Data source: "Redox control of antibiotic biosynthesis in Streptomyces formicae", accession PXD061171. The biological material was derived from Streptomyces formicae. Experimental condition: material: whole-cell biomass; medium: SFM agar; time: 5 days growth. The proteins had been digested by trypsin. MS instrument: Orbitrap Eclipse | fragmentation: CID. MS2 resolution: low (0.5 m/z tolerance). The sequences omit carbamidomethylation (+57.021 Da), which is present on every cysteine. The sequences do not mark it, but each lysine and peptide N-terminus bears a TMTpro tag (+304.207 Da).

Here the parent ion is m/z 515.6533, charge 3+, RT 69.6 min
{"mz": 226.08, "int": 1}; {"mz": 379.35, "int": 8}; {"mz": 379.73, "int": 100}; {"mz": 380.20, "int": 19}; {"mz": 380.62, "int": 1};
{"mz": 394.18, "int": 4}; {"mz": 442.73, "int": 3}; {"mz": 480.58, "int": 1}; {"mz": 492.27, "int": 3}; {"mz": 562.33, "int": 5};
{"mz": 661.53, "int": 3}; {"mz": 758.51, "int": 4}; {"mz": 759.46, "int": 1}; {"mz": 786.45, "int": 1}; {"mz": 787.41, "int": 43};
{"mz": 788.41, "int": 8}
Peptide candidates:
1) WAPQPPLK [0.99]
Monoisotopic mass: 1543.9372 Da
Protein's organism: Streptomyces formicae
Order taken from the database: W1-A2, P3-Q4, P6-K8
Fragment matches: y4^2 = 379.73, b4 = 787.41, b4 M+1 = 788.41, b2 = 562.33, y4 = 758.51, b4^2 = 394.18, y6^2 = 492.27, y3 = 661.53, b5^2 = 442.73, y4 M+1 = 759.46